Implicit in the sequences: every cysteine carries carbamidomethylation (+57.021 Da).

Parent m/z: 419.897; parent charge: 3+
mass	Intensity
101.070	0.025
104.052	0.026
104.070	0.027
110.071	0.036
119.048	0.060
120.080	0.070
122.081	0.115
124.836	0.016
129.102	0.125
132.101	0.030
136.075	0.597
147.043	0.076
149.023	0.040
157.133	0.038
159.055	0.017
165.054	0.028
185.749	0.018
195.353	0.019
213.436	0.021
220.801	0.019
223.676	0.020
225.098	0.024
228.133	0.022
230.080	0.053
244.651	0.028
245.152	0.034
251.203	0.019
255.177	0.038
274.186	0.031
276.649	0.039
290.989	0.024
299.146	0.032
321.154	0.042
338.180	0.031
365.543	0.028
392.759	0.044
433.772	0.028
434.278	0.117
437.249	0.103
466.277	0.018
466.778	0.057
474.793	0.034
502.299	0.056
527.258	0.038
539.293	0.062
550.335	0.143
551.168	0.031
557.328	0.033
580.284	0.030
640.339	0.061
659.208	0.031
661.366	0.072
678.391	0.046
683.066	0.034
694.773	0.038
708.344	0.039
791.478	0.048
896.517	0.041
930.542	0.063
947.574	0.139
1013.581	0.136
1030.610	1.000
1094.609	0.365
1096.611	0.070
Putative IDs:
- YM(+15.99)RLQLVRY (confidence 99%)
PTMs: oxidation on M2; Explained intensity: 60%; Cleavages seen: 7 of 8; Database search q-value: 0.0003; Source protein: Histone H4 transcription factor (HINFP, Q9BQA5); Measured neutral mass: 1256.669 Da; Order not shown by the fragments: R8-Y9
Peak annotations: 338.180 (y(2) +RY); 437.249 (y(3) +V); 550.335 (y(4) +L); 678.391 (y(5) +Q); 791.478 (y(6) +L); 947.574 (y(7) +R); 1094.609 (y(8) +M(+15.99)); 365.543 (y(8)³⁺); 580.284 (b(4)); 708.344 (b(5) +Q); 321.154 (y(2)-NH3); 661.366 (y(5)-NH3); 930.542 (y(7)-NH3); 1030.610 (y(8)-CH4SO); 539.293 (y(8)-NH3²⁺); 225.098 (b(3)-H2O²⁺); 101.070 (imm. Q); 104.052 (imm. M); 136.075 (imm. Y)

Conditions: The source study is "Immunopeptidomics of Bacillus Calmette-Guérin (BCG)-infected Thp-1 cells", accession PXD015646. Recorded for this sample: organism: Homo sapiens infected with Mycobacterium bovis BCG; strain: THP-1; material: macrophage-like cells (PMA-differentiated); treatment: infection with BCG-GFP; extract: HLA class I-bound peptides (W6/32 immunoprecipitation); fraction: pooled odd HPLC fractions. No protease digestion was performed before the peptides were measured. The mass spectrometer used for acquisition was Orbitrap Fusion Lumos.